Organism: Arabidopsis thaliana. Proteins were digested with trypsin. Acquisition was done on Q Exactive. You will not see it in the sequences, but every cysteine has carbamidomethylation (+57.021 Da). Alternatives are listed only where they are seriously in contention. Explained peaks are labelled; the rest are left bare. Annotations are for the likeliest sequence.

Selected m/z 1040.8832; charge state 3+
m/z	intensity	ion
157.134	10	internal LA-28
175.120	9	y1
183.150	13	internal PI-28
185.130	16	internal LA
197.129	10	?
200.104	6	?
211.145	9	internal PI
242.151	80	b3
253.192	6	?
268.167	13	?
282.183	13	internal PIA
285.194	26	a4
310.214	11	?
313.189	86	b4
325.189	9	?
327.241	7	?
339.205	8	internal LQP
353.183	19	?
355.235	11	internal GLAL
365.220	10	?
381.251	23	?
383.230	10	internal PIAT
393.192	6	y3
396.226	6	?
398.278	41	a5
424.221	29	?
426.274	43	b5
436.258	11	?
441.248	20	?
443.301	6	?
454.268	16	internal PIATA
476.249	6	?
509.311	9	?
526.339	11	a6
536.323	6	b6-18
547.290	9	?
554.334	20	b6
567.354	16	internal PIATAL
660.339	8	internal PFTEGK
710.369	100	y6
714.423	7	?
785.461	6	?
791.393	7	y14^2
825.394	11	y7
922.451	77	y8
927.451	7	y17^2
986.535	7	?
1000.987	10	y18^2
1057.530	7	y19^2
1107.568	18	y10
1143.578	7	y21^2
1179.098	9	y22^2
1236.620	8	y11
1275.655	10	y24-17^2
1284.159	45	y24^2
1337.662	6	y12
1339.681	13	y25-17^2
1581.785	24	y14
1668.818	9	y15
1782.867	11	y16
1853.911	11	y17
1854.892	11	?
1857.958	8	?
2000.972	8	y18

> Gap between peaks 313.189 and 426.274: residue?
It works out to 113.085, which fits leucine or isoleucine (L/I) (residue mass 113.084).

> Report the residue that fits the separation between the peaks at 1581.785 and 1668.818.
For a gap of 87.033, the match is serine (S), with residue mass 87.032.

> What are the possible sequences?
AGLALQPIATALFANSPFTEGKPN(deam)GFLSMR (99%)